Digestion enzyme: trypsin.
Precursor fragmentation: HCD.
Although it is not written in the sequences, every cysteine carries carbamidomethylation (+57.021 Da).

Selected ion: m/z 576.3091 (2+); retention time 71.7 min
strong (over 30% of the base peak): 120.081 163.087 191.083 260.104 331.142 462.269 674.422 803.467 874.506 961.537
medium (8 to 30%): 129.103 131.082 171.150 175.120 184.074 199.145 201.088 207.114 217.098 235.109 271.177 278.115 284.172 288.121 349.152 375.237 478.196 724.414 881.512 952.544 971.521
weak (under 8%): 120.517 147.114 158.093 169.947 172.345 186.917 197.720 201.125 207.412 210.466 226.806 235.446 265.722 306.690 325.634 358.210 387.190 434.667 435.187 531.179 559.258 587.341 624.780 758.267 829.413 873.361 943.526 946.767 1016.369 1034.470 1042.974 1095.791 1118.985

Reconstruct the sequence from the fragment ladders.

The precursor sits at m/z 576.3091 with charge 2+, so the neutral mass is 1150.604 Da.

y-ion series, C-terminus onward, starting at 19.018 (water plus a proton):
y1 175.120: +156.102 = R
y3 375.237: +200.117 = a mass that would fit L/I + S, or T + V
y4 462.269: +87.032 = S
y6 674.422: +212.153 = a mass that would fit L/I + V
y7 803.467: +129.045 = E
y8 874.506: +71.039 = A
y9 961.537: +87.031 = S
Remainder from the last y ion to MH+: 190.07 = F with the terminal +43.01

b ions: N-terminus first, starting mass one proton (1.007):
b1 191.083: +190.076 = F with the terminal +43.01
b2 278.115: +87.032 = S
b3 349.152: +71.037 = A
b4 478.196: +129.044 = E

Reading, N- to C-terminus: [+43.0058]-FSAE{212.153}S{200.117}R (unresolved stretches are given as masses).

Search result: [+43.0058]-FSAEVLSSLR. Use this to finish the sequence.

The gap of 212.153 is VL, calculated 212.152.
The gap of 200.117 is SL, calculated 200.116.
Calculated mass 1150.598 Da; observed 1150.604 Da.

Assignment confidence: 99%
Explained peaks: [(175.120, "y1"), (375.237, "y3"), (462.269, "y4"), (674.422, "y6"), (803.467, "y7"), (874.506, "y8"), (961.537, "y9"), (191.083, "b1"), (278.115, "b2"), (349.152, "b3"), (478.196, "b4"), (158.093, "y1-NH3"), (271.177, "y2-NH3"), (358.210, "y3-NH3"), (943.526, "y9-H2O"), (260.104, "b2-H2O"), (331.142, "b3-H2O"), (559.258, "b5-H2O"), (163.087, "a1"), (201.088, "internal-AE"), (201.125, "internal-LS"), (288.121, "internal-SAE"), (387.190, "internal-SAEV"), (120.081, "Imm-F")]